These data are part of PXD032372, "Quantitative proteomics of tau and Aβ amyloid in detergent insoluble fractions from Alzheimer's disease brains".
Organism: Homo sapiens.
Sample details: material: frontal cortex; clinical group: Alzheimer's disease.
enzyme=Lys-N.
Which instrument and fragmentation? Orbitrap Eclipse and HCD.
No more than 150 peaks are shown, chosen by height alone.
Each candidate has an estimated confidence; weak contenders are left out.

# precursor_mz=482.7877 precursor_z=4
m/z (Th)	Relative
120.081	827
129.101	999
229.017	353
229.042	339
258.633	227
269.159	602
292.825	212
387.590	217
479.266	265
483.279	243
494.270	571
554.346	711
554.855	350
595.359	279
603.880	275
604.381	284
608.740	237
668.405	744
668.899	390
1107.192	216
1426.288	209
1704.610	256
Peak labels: y2 +HL 269.16, y4 +PQ 494.27, b2^2 +KK 129.10, b9^2 554.35, b10^2 +V 603.88, b11^2 +E 668.41, b10^2 iso1 604.38
Putative peptide: KKLLERLPEVEVPQHL [fairly high]
Formula: C88H150N24O24 | Backbone bonds with an ion: 6 of 15 | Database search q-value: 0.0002 | Protein: Nucleobindin-1 (NUCB1, Q02818) | Taxon: Homo sapiens | Neutral mass: 1927.122 Da | Order not shown by the fragments: L3-E9, P13-Q14, H15-L16